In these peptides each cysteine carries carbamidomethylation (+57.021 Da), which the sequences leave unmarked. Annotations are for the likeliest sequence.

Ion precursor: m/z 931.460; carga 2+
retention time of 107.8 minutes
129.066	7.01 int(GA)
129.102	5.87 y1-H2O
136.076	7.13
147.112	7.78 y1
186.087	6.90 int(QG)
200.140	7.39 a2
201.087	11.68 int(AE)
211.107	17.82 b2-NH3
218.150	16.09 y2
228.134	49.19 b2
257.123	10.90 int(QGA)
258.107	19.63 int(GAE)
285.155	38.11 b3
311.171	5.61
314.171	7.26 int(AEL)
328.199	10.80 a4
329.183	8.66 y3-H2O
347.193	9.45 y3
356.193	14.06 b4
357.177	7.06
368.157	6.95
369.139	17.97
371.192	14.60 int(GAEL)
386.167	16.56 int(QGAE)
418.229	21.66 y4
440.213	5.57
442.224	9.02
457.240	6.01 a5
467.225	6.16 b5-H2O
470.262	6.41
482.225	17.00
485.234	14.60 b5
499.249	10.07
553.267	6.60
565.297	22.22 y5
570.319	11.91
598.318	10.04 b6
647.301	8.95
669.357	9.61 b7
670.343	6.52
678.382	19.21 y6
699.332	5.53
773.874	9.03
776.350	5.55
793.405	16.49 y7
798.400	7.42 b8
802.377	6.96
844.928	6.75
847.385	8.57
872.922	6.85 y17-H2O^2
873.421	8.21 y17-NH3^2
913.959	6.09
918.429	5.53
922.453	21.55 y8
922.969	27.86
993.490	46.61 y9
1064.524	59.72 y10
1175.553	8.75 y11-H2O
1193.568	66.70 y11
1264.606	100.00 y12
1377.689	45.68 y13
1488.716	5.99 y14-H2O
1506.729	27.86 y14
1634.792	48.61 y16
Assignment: VQGAELAEAAEDLFAEAK, 99%
Mods: none
Theoretical neutral mass: 1860.9105 Da
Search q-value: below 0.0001
Order taken from the database: V1-Q2

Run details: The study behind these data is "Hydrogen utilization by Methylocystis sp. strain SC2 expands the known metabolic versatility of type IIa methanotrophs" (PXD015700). Sample species: Methylocystis hydrogenophila. The digest was prepared with trypsin. Which instrument? Q Exactive.